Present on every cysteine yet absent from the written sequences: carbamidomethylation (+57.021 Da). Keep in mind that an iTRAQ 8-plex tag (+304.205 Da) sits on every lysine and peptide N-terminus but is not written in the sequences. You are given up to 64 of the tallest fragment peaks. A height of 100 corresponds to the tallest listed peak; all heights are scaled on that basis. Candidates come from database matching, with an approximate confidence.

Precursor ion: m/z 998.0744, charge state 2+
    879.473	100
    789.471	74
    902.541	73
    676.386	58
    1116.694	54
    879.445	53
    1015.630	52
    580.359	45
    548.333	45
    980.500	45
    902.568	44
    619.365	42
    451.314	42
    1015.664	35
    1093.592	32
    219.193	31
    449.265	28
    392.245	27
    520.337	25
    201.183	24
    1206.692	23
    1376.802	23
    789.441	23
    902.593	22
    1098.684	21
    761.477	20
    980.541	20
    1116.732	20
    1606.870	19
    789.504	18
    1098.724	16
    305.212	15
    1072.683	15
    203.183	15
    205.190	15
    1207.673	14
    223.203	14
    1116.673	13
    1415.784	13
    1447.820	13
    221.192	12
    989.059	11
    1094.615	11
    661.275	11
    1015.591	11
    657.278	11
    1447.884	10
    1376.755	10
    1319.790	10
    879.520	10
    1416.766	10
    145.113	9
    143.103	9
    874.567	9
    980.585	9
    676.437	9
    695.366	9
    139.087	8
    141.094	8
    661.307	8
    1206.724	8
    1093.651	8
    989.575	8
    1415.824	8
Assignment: SGVAGLLLTPSDEK
Probability correct: 0.99
Modifications: only the fixed ones | Molecular formula: C74[13C]14H151N21[15N]2O28 | Backbone bonds with an ion: 11 of 13 | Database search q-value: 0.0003 | Source protein: Plectin (PYGM, A0ABI7VTX6) | Residues: 3082-3095 | Observed mass: 1994.134 Da | Order not shown by the fragments: P10-D12
Identified fragments: tag ion at 305.21; b1 at 392.25; b2 at 449.27; y1 at 451.31; a3 at 520.34; b3 at 548.33; y2 at 580.36; b4 at 619.37; b5 at 676.39; a6 at 761.48; b6 at 789.47; a7 at 874.57; y5 at 879.47; b7 at 902.57; prec-H2O^2 at 989.06; prec-NH3^2 at 989.58; b8 at 1015.63; y7 at 1093.59; b9-H2O at 1098.68; b9 at 1116.69; y8 at 1206.69; y9 at 1319.79; y10 at 1376.80; b12 at 1415.82; y11 at 1447.82

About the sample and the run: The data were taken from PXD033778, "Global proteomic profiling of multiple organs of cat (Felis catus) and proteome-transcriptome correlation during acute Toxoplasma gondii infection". The biological source of the sample is Felis catus. Conditions of this sample: time: 7 days post-infection. The enzyme used for digestion was trypsin. The instrument used was TripleTOF 5600.